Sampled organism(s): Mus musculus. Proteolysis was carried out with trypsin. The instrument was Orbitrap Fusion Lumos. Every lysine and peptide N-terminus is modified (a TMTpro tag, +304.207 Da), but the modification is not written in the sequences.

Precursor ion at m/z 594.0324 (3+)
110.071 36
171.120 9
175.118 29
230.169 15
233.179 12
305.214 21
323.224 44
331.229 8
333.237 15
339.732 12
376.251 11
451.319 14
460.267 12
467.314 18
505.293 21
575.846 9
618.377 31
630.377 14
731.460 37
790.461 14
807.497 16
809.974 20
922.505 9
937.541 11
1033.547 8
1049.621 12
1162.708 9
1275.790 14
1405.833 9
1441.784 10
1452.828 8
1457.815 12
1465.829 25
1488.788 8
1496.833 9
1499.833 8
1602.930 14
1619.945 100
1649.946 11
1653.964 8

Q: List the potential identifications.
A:
- AELLLEEAKR, probability 0.99

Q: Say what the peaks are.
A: 175.118 -> y1, 339.732 -> y3 2+, 807.497 -> y4, 1049.621 -> y6, 1162.708 -> y7, 1275.790 -> y8, 376.251 -> b1, 505.293 -> b2, 618.377 -> b3, 731.460 -> b4, 305.214 -> intact tag